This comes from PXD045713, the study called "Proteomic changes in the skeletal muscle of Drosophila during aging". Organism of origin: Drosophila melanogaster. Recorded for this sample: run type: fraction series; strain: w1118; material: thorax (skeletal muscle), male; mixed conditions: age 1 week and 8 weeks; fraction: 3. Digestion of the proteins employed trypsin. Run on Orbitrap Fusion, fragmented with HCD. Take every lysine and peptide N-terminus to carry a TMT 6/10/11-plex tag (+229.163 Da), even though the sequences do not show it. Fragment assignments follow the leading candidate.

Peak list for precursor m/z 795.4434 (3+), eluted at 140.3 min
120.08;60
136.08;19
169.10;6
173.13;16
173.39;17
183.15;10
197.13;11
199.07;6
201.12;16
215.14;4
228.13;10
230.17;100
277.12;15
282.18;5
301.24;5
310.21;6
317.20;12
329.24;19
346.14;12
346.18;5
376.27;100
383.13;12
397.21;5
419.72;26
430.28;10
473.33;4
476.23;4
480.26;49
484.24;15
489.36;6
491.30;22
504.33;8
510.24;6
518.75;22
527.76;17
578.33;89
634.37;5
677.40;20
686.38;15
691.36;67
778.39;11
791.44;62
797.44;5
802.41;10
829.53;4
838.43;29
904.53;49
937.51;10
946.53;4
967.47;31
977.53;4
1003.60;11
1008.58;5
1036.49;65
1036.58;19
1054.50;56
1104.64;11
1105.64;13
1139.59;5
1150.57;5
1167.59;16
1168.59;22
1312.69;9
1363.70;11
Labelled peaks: 376.27 is y1, 230.17 is intact tag, 578.33 is y3, 691.36 is b4, 1036.49 is b7-H2O, 791.44 is y5, 120.08 is Imm-F, 1054.50 is b7, 480.26 is b2, 904.53 is y6, 967.47 is b6, 838.43 is b5, 1168.59 is b8 13C, 491.30 is y2, 677.40 is y4, 136.08 is Imm-Y, 173.13 is int. SI-CO, 201.12 is int. SI, 1167.59 is b8, 277.12 is int. FE, 1105.64 is y8 13C, 317.20 is b1, 1363.70 is b10-H2O, 1104.64 is y8, 197.13 is int. IT-H2O, 1003.60 is y7, 228.13 is int. IN, 1139.59 is a8, 215.14 is int. IT
First choice: SYPNFESIITVINVSDK - very strong, 99%
Modified residues: only the fixed ones
Molecular formula: C103[13C]8H176N22[15N]2O33
Theoretical neutral mass: 2383.3041 Da
Matched intensity: 75%
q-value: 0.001
Observed mass: 2383.308 Da
Order not fixed by the main ion series: P3-N4